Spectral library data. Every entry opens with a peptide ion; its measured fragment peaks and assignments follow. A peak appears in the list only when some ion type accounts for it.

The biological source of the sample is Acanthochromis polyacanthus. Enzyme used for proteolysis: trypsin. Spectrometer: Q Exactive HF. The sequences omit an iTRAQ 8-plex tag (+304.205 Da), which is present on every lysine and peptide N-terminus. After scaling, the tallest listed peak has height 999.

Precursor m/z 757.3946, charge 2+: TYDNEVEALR
102.055  76 (imm(E)) | 112.087  78 (imm(R-NH3)) | 136.076  144 (imm(Y)) |
158.093  153 (y1-NH3) | 175.119  999 (y1) | 271.179  75 (y2-NH3) |
288.202  85 (y2) | 305.210  170 (cleaved tag) | 359.241  286 (y3) |
406.258  158 (b1) | 587.350  167 (y5) | 684.347  185 (b3) |
748.381  87 (prec-H2O++) | 830.436  369 (y7) | 927.434  153 (b5) |
945.467  139 (y8) | 1108.531  254 (y9) | 1155.551  84 (b7) |
1208.563  174 (b8-H2O) | 1209.574  860 (b8-NH3)
Confidence in the match: firm

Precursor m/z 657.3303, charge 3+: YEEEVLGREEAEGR
102.056  246 (imm(E)) | 112.087  153 (imm(R-NH3)) | 136.076  205 (imm(Y)) |
158.092  112 (y1-NH3) | 175.119  379 (y1) | 215.115  107 (y2-NH3) |
232.141  999 (y2) | 305.211  152 (cleaved tag) | 361.178  39 (y3) |
432.220  136 (y4) | 468.274  136 (b1) | 561.262  109 (y5) |
597.315  53 (b2) | 672.288  43 (y6-H2O) | 690.302  62 (y6) |
726.355  141 (b3) | 855.396  261 (b4) | 886.399  172 (y8-NH3) |
999.472  100 (y9-NH3)
Confidence in the match: firm

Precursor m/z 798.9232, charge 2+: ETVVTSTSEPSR
112.087  111 (imm(R-NH3)) | 158.093  56 (y1-NH3) | 175.119  469 (y1) |
305.211  194 (cleaved tag) | 342.177  439 (y3-NH3) | 359.203  849 (y3) |
406.258  122 (a1) | 434.253  999 (b1) | 517.289  132 (b2-H2O) |
535.297  320 (b2) | 575.280  56 (y5) | 606.373  117 (a3) |
616.352  55 (b3-H2O) | 634.371  427 (b3) | 733.436  248 (b4) |
763.357  172 (y7) | 864.404  365 (y8) | 963.471  367 (y9) |
1062.542  269 (y10) | 1163.593  622 (y11) | 1220.629  112 (b9-H2O) |
1238.635  118 (b9)
Confidence in the match: firm

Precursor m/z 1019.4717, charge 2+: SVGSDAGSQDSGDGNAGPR
329.192  77 (y3) | 392.243  568 (b1) | 473.303  64 (b2-H2O) |
491.312  203 (b2) | 548.331  64 (b3) | 571.296  999 (y6) |
750.390  364 (b5) | 830.373  543 (y9) | 945.401  57 (y10) |
1160.484  55 (y12) | 1208.558  171 (b10) | 1217.513  53 (y13) |
1288.553  386 (y14) | 1467.656  82 (b13) | 1547.622  213 (y17) |
1646.700  67 (y18) | 1647.697  80 (y18 13C)
Confidence in the match: firm

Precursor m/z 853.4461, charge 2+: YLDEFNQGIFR
101.072  89 (imm(Q)) | 112.087  101 (imm(R-NH3)) | 136.076  215 (imm(Y)) |
158.093  133 (y1-NH3) | 175.119  836 (y1) | 305.161  226 (y2-NH3) |
305.210  521 (cleaved tag) | 322.186  147 (y2) | 440.279  398 (a1) |
468.273  999 (b1) | 492.288  114 (y4) | 553.364  117 (a2) |
581.360  227 (b2) | 620.353  116 (y5) | 696.387  438 (b3) |
717.373  84 (y6-NH3) | 734.394  151 (y6) | 825.430  184 (b4) |
881.464  378 (y7) | 1010.505  895 (y8) | 1125.529  430 (y9) |
1238.616  695 (y10) | 1271.622  135 (b8)
Confidence in the match: firm

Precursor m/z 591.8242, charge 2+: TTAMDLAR
104.053  65 (imm(M)) | 112.087  100 (imm(R-NH3)) | 158.093  145 (y1-NH3) |
175.119  999 (y1) | 229.130  69 (y2-NH3) | 246.155  95 (y2) |
305.211  207 (cleaved tag) | 359.240  534 (y3) | 406.260  77 (b1) |
578.341  75 (b3) | 676.343  97 (y6) | 777.393  189 (y7) |
824.409  186 (b5) | 937.488  72 (b6)
Confidence in the match: firm